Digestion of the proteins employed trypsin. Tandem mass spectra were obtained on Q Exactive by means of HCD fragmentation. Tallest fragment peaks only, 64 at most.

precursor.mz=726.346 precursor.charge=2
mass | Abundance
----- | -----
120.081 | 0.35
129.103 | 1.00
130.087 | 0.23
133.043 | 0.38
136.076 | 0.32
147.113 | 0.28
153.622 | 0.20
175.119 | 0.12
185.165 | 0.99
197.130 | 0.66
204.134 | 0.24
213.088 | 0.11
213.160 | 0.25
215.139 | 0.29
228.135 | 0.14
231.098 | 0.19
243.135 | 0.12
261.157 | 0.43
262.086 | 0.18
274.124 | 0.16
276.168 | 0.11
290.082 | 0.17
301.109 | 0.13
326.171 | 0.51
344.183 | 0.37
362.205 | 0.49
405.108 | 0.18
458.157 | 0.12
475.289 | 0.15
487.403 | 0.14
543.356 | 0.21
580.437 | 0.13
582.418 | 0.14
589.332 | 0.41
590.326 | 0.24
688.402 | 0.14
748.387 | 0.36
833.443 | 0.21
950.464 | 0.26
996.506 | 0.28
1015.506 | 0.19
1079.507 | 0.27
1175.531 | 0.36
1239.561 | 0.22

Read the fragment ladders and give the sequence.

Charge 2+ and m/z 726.346 put the neutral mass of the precursor at 1450.677 Da.

y series, read from the C-terminus, starting from water plus a proton (19.018):
y1 147.113: +128.095 = K
y2 204.134: +57.021 = G
y3 261.157: +57.023 = G
y4 362.205: +101.048 = T
y5 475.289: +113.084 = L/I
y6 589.332: +114.043 = N
y7 688.402: +99.070 = V
y9 950.464: +262.062 = a gap that could be D + M(+15.99), or M + M
y10 1079.507: +129.043 = E
MH+ minus the last y ion: 372.18 = perhaps W + W

Reading, N- to C-terminus: [gap 372.18]E[gap 262.062]VNLTGGK (unresolved stretches are given as masses). L = Leu or Ile.

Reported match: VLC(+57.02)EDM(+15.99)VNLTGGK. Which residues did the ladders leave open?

372.18 = VLC(+57.02) (calculated 372.183)
262.062 = DM(+15.99) (calculated 262.062)
Peptide mass: 1450.680 Da (calculated).

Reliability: very strong, 99%
Labelled peaks: 129.103 y1-H2O, 185.165 a2, 362.205 y4, 261.157 y3, 589.332 y6, 133.043 imm. C(cam), 147.113 y1, 1079.507 y10, 950.464 y9, 213.160 b2, 204.134 y2, 130.087 y1-NH3, 1015.506 y10-CH4SO, 405.108 internal C(+57.02)ED, 475.289 y5, 688.402 y7